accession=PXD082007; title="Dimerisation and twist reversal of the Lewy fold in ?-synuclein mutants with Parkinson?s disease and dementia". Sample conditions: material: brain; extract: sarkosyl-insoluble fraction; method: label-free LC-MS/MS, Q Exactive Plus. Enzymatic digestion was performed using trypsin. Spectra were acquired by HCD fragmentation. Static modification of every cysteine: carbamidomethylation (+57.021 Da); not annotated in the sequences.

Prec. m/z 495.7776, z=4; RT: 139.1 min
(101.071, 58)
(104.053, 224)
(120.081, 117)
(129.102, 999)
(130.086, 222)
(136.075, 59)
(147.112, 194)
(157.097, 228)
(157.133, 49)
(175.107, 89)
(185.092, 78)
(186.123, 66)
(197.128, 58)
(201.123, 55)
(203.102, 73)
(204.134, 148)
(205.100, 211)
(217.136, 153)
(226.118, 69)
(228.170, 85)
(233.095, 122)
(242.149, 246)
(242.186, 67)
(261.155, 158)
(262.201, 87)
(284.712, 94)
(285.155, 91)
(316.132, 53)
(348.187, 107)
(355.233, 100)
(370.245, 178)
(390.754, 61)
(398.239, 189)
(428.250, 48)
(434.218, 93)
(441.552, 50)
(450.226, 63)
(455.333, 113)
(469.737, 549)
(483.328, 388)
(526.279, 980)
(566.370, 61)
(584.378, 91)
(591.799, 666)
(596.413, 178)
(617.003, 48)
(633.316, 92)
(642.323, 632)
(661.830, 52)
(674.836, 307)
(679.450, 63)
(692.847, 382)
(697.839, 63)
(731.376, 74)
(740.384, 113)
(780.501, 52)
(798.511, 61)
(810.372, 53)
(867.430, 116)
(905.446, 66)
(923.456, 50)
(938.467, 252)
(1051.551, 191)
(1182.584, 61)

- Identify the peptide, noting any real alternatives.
  LKGAILTTMLATRN(+0.98)FSGGK
Estimated confidence: 0.95

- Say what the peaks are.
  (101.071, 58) [?]
(104.053, 224) [imm. M]
(120.081, 117) [imm. F]
(129.102, 999) [y1-H2O]
(130.086, 222) [y1-NH3]
(136.075, 59) [?]
(147.112, 194) [y1]
(157.097, 228) [?]
(157.133, 49) [?]
(175.107, 89) [int(TT-CO)]
(185.092, 78) [int(TT-H2O)]
(186.123, 66) [y2-H2O]
(197.128, 58) [?]
(201.123, 55) [?]
(203.102, 73) [int(TT)]
(204.134, 148) [y2]
(205.100, 211) [int(TM-CO)]
(217.136, 153) [?]
(226.118, 69) [?]
(228.170, 85) [?]
(233.095, 122) [int(TM)]
(242.149, 246) [int(GAI)]
(242.186, 67) [b2]
(261.155, 158) [y3]
(262.201, 87) [?]
(284.712, 94) [?]
(285.155, 91) [?]
(316.132, 53) [?]
(348.187, 107) [y4]
(355.233, 100) [int(GAIL)]
(370.245, 178) [b4]
(390.754, 61) [b8-H2O++]
(398.239, 189) [?]
(428.250, 48) [?]
(434.218, 93) [y8++]
(441.552, 50) [?]
(450.226, 63) [?]
(455.333, 113) [a5]
(469.737, 549) [y9++]
(483.328, 388) [b5]
(526.279, 980) [y10++]
(566.370, 61) [?]
(584.378, 91) [?]
(591.799, 666) [y11++]
(596.413, 178) [b6]
(617.003, 48) [?]
(633.316, 92) [y12-H2O++]
(642.323, 632) [y12++]
(661.830, 52) [?]
(674.836, 307) [?]
(679.450, 63) [b7-H2O]
(692.847, 382) [y13++]
(697.839, 63) [?]
(731.376, 74) [?]
(740.384, 113) [y14-H2O++]
(780.501, 52) [b8-H2O]
(798.511, 61) [b8]
(810.372, 53) [?]
(867.430, 116) [y8]
(905.446, 66) [?]
(923.456, 50) [?]
(938.467, 252) [y9]
(1051.551, 191) [y10]
(1182.584, 61) [y11]

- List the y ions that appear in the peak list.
  y1, y2, y3, y4, y8, y9, y10, y11, y12 and y13.

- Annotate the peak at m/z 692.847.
  m/z: 692.847 | Ion: y13++ | Description: the last 13 residues (TTMLATRNFSGGK), charge 2+